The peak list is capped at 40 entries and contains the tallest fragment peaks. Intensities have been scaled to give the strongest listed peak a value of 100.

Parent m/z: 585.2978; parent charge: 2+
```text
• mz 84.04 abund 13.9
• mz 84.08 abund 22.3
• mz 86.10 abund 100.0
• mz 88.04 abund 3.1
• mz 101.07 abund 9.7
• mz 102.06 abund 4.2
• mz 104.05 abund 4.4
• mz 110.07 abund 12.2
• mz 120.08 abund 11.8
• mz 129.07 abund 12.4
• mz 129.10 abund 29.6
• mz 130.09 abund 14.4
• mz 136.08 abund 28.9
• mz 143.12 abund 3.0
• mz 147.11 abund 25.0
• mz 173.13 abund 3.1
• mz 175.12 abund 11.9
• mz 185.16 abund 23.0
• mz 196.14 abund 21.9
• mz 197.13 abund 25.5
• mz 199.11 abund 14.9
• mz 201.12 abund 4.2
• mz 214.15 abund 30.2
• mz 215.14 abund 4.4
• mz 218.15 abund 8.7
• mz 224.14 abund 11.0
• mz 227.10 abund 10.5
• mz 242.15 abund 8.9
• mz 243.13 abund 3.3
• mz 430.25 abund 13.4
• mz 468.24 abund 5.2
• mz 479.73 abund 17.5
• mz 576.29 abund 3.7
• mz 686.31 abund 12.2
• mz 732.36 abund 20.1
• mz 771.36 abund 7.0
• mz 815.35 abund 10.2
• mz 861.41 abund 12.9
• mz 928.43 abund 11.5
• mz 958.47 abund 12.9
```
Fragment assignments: y1 at 147.11; y2 at 218.15; y4 at 468.24; y6 at 686.31; y7 at 815.35; y8 at 928.43; b2 at 242.15; y1-18 at 129.10; y1-17 at 130.09; y2-17 at 201.12; b2-18 at 224.14; b7-18 at 771.36; a1 at 101.07; a2 at 214.15; precursor-18(2+) at 576.29; int IE-28 at 215.14; int IE at 243.13; imm(E-18) at 84.04; imm(K-17) at 84.08; imm(L/I) at 86.10; imm(E) at 102.06; imm(M) at 104.05; imm(Y) at 136.08
Best hit: QIIESMSYAK 99%
Chemical formula: C51H84N12O17S
Calculated monoisotopic mass: 1168.5798 Da
Error: +1.1 ppm
Matched intensity: 62%
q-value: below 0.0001
Neutral mass: 1168.581 Da
Order taken from the database: Q1-I2, S5-M6, S7-Y8

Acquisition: Sample species: Glycine max. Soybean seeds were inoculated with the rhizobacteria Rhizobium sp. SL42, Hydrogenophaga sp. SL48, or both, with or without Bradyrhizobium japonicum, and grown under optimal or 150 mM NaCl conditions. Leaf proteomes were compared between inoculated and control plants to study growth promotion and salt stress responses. Conditions of this sample: material: leaf; setting: growth chamber, vermiculite; time: 28 days after planting. The protease here was trypsin. Analysis was carried out on Q Exactive HF.